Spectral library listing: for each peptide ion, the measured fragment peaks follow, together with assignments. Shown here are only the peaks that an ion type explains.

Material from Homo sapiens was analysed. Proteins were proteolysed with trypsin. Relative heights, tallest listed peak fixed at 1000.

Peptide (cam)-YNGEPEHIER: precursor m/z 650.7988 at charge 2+
301.12/70 = internal NGE
304.16/54 = y2
335.14/74 = b2
364.16/39 = a3
390.70/43 = y6^2+
391.20/43 = y6^2+ isotope
392.15/211 = b3
417.25/57 = y3
446.22/57 = y7-H2O^2+
504.17/212 = b4-NH3
521.20/230 = b4
554.30/96 = y4
642.29/290 = precursor-NH3^2+
763.36/38 = y6-NH3
780.40/1000 = y6
909.45/46 = y7
966.46/334 = y8
1080.51/247 = y9
Estimated probability: 0.90

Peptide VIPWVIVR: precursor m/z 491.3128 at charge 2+
256.14/151 = internal PW-CO
257.16/18 = y2-NH3
284.14/197 = internal PW
328.20/26 = y5-NH3^2+
383.21/172 = internal PWV
385.24/451 = y6^2+
387.27/163 = y3
399.24/50 = internal WVI
486.34/1000 = y4
496.29/59 = b4
672.42/894 = y5
769.47/999 = y6
Estimated probability: 0.95